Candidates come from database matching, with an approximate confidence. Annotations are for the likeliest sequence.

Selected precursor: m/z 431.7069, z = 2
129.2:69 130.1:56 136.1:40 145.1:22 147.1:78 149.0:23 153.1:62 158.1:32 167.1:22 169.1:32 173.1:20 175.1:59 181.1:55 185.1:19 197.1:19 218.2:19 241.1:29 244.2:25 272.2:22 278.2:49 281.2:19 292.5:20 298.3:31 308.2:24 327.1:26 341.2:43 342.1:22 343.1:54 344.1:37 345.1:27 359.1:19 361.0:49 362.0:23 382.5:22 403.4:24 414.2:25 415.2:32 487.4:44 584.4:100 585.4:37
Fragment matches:
* 129.2 = y1-H2O
* 147.1 = y1
* 181.1 = b2-H3PO4
* 244.2 = y5++
* 278.2 = b3-H3PO4
* 341.2 = y7++
* 487.4 = y5
* 584.4 = y6
* 585.4 = y6 13C
Leading candidate: T[Phospho]PPPGSVK
ID confidence: 75%
Alternatives: T[Phospho]PPKDPK (5%)
More than one sequence is compatible with the scan.

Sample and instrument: Biological source: Mus musculus. The data come from Orbitrap Fusion Lumos. Expect fragment mass errors of up to 0.5 m/z.